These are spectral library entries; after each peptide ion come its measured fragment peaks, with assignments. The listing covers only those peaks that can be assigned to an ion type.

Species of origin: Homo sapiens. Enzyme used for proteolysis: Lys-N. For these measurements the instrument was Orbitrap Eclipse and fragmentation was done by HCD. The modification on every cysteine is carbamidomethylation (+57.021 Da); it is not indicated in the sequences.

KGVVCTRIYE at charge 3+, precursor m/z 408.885
681.363  183 y5
580.313  137 y4
457.768  162 b8++
401.222  668 b7++
392.710  213 b7-NH3++
384.261  158 b4
311.126  174 y2
285.190  164 b3
148.060  476 y1
136.075  1000 immonium Y
133.043  270 immonium C(cam)
130.050  471 y1-H2O
P(correct): 0.99